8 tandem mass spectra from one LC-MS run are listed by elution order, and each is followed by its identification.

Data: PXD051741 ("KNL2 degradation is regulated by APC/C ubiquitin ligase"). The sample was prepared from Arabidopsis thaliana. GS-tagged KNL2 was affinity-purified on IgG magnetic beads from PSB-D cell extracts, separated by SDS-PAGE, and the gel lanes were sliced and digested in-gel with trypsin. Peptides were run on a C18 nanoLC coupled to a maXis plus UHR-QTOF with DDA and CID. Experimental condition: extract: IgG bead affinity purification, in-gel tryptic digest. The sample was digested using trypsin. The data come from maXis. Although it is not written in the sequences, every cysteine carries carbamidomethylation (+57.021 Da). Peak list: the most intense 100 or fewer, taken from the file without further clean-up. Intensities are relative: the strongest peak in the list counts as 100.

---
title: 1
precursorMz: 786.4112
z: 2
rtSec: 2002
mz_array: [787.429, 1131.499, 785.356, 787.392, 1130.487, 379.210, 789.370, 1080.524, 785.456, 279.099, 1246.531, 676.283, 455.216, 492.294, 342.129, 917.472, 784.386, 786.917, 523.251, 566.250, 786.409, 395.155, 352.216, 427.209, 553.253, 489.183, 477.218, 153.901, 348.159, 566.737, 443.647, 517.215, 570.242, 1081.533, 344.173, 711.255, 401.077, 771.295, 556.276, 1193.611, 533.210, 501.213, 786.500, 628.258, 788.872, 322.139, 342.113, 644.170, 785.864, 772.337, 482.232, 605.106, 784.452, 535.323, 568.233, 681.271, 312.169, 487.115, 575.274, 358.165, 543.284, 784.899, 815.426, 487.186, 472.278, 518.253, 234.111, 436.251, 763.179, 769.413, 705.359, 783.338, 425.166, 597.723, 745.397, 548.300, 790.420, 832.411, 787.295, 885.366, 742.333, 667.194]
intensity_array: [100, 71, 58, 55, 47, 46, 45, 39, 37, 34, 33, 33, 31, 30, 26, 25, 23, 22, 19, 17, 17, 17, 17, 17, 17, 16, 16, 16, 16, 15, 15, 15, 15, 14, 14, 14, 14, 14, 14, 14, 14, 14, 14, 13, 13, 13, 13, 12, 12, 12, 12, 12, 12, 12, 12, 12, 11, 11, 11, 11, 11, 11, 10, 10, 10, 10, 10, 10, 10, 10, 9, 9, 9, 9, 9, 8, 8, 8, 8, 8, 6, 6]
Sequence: ALGHLYTQLGQNEK - 0.90
Mass error: -1.6 ppm; Backbone bonds with an ion: 5 of 13; Observed mass: 1570.808 Da
Explained peaks: 379.210 (b4) | 492.294 (b5) | 518.253 (y4) | 575.274 (y5) | 786.409 (precursor^2) | 786.917 (precursor^2 M+1) | 917.472 (y8) | 1080.524 (y9) | 1081.533 (y9 M+1) | 1193.611 (y10)

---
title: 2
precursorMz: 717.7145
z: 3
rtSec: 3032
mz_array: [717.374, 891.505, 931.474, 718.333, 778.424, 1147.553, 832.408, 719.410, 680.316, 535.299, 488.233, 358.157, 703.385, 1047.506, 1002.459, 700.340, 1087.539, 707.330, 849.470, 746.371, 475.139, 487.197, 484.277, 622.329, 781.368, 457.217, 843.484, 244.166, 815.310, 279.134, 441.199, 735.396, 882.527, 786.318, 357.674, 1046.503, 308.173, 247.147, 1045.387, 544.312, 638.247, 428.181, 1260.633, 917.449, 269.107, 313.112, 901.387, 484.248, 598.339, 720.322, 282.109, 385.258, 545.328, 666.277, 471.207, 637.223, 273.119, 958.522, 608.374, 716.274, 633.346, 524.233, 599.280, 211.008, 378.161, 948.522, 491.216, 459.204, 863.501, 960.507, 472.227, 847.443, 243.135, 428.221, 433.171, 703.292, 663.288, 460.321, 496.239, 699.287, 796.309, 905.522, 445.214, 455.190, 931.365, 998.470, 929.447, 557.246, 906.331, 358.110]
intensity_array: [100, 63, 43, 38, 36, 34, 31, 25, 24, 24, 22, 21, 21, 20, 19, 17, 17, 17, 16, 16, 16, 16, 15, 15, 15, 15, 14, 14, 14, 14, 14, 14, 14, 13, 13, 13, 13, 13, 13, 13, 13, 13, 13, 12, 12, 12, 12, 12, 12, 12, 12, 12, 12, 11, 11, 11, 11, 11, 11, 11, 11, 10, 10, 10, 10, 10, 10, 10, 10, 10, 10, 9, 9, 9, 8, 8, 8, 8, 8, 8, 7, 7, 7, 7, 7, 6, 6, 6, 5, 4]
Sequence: AHVAGVSVGLITDVDPSSGEIK - 0.90
Mass error: -0.1 ppm; Backbone bonds with an ion: 9 of 21; Observed mass: 2150.122 Da
Explained peaks: 308.173 (b3) | 535.299 (b6) | 544.312 (b12-H2O^2) | 622.329 (b7) | 703.385 (b8-H2O) | 778.424 (b9) | 832.408 (y8) | 891.505 (b10) | 931.474 (y9) | 1046.503 (y10) | 1147.553 (y11) | 1260.633 (y12)

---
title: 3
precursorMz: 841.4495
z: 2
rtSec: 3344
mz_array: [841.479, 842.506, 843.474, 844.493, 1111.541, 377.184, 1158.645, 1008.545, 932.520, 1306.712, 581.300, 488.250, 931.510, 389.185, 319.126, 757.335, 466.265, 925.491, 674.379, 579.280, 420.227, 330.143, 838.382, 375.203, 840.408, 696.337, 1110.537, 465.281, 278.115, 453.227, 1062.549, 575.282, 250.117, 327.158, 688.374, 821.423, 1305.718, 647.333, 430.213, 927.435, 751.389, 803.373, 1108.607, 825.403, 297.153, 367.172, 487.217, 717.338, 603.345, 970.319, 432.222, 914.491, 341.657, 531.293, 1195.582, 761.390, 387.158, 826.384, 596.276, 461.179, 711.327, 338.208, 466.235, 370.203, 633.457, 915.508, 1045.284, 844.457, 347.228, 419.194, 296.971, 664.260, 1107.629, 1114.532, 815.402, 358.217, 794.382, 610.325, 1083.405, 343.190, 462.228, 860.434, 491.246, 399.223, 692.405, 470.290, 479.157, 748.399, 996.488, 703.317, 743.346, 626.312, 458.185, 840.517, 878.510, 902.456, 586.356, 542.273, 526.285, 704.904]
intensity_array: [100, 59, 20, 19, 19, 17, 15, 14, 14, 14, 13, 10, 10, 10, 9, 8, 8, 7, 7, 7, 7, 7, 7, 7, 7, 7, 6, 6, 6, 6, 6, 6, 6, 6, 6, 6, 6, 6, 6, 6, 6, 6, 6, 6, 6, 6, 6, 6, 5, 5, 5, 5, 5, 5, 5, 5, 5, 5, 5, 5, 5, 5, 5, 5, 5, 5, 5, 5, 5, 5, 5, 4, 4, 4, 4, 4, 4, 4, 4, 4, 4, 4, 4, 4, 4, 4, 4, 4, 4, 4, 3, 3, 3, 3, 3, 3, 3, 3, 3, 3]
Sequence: NYVFGGISGIAANASIK - 0.99
Mass error: +0.6 ppm; Backbone bonds with an ion: 8 of 16; Observed mass: 1680.884 Da
Explained peaks: 250.117 (a2) | 278.115 (b2) | 347.228 (y3) | 377.184 (b3) | 466.265 (y10^2) | 603.345 (y6) | 674.379 (y7) | 751.389 (b7) | 844.493 (y9) | 914.491 (y10-NH3) | 931.510 (y10) | 1158.645 (y13) | 1305.718 (y14)

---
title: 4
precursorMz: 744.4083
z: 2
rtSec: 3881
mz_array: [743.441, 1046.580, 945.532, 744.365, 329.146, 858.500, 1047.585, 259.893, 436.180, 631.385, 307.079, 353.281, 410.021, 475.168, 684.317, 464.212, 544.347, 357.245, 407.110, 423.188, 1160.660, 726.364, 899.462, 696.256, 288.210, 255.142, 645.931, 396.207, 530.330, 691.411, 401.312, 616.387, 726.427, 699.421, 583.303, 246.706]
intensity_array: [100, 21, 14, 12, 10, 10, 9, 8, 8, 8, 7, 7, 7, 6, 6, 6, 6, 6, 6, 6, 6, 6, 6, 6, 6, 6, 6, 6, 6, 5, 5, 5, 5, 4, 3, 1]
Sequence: DVNLTSNLTEILR - 0.99
Mass error: +2.0 ppm; Backbone bonds with an ion: 6 of 12; Observed mass: 1486.802 Da
Explained peaks: 329.146 (b3) | 530.330 (y4) | 631.385 (y5) | 858.500 (y7) | 945.532 (y8) | 1046.580 (y9) | 1047.585 (y9 M+1)

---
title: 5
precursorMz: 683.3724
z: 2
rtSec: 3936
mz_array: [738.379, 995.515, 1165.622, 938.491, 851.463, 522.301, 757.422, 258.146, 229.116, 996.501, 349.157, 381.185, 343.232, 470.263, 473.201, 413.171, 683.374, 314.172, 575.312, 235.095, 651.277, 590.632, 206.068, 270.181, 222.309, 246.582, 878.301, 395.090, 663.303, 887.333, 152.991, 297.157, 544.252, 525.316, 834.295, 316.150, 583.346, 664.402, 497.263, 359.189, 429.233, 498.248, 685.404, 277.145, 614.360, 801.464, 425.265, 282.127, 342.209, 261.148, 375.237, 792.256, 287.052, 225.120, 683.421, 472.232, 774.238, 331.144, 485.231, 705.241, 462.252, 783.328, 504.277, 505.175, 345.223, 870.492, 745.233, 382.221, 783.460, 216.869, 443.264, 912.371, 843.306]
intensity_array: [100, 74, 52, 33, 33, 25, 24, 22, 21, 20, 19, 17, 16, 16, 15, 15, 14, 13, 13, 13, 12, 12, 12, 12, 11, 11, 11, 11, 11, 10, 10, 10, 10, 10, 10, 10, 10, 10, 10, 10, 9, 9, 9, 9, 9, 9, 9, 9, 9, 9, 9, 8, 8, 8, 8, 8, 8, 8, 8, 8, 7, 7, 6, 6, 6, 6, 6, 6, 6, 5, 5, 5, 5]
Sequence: SLGLGSISEFLSR - 0.99
Mass error: +0.2 ppm; Backbone bonds with an ion: 8 of 12; Observed mass: 1364.730 Da
Explained peaks: 258.146 (b3) | 375.237 (y3) | 522.301 (y4) | 683.374 (precursor^2) | 738.379 (y6) | 851.463 (y7) | 938.491 (y8) | 995.515 (y9) | 1165.622 (y11)

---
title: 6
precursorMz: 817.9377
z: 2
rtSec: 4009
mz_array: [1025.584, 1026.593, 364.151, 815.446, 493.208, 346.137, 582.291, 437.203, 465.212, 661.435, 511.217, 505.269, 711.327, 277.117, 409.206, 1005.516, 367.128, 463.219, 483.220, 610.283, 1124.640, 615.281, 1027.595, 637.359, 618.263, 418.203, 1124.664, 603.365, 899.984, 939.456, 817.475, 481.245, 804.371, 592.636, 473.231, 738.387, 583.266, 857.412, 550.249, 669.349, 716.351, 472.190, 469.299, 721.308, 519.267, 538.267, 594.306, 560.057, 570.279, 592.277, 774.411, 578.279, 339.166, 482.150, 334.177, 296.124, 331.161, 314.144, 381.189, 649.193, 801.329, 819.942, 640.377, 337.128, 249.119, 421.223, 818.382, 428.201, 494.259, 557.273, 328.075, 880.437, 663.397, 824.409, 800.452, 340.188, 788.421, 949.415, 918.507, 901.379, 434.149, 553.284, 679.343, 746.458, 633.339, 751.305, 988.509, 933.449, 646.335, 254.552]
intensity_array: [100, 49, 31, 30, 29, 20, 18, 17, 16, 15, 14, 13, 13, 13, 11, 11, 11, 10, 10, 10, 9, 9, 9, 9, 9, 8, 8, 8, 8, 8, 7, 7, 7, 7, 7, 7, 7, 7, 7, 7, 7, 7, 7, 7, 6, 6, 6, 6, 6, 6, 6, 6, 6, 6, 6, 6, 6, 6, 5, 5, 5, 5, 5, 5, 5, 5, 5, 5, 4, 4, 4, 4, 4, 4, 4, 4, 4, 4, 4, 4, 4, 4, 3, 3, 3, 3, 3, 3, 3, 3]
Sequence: FESFVPIPDTLLEK - 0.90
Mass error: +0.3 ppm; Backbone bonds with an ion: 6 of 13; Observed mass: 1633.861 Da
Explained peaks: 249.119 (a2) | 277.117 (b2) | 334.177 (int(SFV)) | 346.137 (b3-H2O) | 364.151 (b3) | 463.219 (int(ESFV)) | 483.220 (a4) | 493.208 (b4-H2O) | 511.217 (b4) | 582.291 (a5) | 592.277 (b5-H2O) | 603.365 (y5) | 610.283 (b5) | 815.446 (y7) | 1025.584 (y9) | 1026.593 (y9 M+1) | 1027.595 (y9 M+2) | 1124.664 (y10)

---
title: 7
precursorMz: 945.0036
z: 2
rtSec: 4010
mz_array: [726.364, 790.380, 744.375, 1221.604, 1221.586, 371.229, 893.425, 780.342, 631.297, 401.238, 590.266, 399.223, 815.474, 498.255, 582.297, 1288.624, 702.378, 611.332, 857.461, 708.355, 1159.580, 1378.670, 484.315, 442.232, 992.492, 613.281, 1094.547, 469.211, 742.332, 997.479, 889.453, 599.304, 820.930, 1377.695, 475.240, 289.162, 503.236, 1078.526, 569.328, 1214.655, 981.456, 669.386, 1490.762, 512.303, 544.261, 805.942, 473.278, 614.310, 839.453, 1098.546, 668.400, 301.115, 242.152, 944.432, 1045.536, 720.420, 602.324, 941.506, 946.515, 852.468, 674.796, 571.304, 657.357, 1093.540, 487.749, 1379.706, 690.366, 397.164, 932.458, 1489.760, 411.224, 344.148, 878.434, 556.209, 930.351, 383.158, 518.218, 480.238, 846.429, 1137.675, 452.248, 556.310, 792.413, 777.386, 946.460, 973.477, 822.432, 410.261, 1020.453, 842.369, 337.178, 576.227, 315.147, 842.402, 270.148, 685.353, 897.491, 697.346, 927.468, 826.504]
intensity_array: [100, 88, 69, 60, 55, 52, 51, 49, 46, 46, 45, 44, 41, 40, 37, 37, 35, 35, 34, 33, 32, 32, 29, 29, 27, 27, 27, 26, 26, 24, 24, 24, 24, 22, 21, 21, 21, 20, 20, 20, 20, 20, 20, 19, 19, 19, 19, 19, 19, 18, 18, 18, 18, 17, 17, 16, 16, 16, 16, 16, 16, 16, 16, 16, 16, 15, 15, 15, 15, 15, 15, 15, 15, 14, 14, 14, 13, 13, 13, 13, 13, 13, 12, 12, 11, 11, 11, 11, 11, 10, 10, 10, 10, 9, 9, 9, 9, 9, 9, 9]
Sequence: GLDIIGVQTVINYACPR - 0.99
Mass error: +2.6 ppm; Backbone bonds with an ion: 9 of 16; Observed mass: 1887.993 Da
Explained peaks: 371.229 (a4) | 399.223 (b4) | 503.236 (y4) | 512.303 (b5) | 569.328 (b6) | 668.400 (b7) | 780.342 (y6) | 893.425 (y7) | 897.491 (b9) | 992.492 (y8) | 1093.540 (y9) | 1221.604 (y10) | 1377.695 (y12) | 1490.762 (y13)
Likely interfering peptide: GLAEDIENGVVSIDWNR, 2+, precursor 943.97. Ions: 289.162 (y2) | 475.240 (y3) | 590.266 (y4) | 599.304 (b6) | 790.380 (y6) | 889.453 (y7) | 1045.536 (y9) | 1159.580 (y10) | 1288.624 (y11)

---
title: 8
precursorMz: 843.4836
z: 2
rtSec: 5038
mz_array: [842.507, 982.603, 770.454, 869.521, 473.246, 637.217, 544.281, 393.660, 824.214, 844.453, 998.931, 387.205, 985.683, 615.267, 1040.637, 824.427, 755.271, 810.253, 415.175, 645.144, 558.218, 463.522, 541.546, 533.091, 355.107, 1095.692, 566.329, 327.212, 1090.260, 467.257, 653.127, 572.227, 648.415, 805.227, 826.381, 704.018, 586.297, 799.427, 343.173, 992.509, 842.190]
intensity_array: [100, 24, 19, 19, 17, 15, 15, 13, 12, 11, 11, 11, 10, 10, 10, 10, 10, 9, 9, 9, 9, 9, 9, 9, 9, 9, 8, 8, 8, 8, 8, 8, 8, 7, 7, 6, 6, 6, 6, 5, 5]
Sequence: ASLDGFLLVLLAGGPSR - 0.90
Mass error: +0.9 ppm; Backbone bonds with an ion: 6 of 16; Observed mass: 1684.953 Da
Explained peaks: 473.246 (y5) | 544.281 (y6) | 770.454 (y8) | 799.427 (b8-H2O) | 869.521 (y9) | 982.603 (y10) | 1095.692 (y11)